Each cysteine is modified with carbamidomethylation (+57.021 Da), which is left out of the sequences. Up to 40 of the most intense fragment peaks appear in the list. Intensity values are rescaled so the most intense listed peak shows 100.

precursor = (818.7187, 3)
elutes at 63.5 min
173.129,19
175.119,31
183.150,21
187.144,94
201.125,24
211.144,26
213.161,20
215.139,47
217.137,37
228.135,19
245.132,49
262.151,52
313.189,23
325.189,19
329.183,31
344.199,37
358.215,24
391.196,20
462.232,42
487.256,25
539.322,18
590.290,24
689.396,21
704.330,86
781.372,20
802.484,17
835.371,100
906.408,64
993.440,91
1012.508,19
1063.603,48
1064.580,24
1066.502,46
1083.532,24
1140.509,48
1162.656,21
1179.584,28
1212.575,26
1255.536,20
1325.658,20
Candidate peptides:
  TINPLFEVNNGDFSAMNQAESR: confident, 99%
Chemical formula: C104H160N30O37S; Calculated monoisotopic mass: 2453.1281 Da; Matched intensity: 63%; Cleavages seen: 14 of 21; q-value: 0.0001; Order not fixed by the main ion series: T1-I2, P4-L5, F6-G11
Explained peaks:
173.129,19 = unassigned
175.119,31 = y1
183.150,21 = internal-PL-CO
187.144,94 = a2
201.125,24 = unassigned
211.144,26 = internal-PL
213.161,20 = unassigned
215.139,47 = b2
217.137,37 = unassigned
228.135,19 = internal-IN
245.132,49 = unassigned
262.151,52 = y2
313.189,23 = unassigned
325.189,19 = internal-INP
329.183,31 = b3
344.199,37 = unassigned
358.215,24 = internal-PLF
391.196,20 = y3
462.232,42 = y4
487.256,25 = internal-PLFE
539.322,18 = b5
590.290,24 = y5
689.396,21 = unassigned
704.330,86 = y6
781.372,20 = unassigned
802.484,17 = unassigned
835.371,100 = y7
906.408,64 = y8
993.440,91 = y9
1012.508,19 = unassigned
1063.603,48 = unassigned
1064.580,24 = unassigned
1066.502,46 = unassigned
1083.532,24 = unassigned
1140.509,48 = y10
1162.656,21 = unassigned
1179.584,28 = unassigned
1212.575,26 = unassigned
1255.536,20 = y11
1325.658,20 = unassigned

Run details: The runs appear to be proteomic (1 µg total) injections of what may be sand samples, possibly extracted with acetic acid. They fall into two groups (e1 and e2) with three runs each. Digestion of the proteins employed trypsin. Tandem mass spectra were obtained by HCD.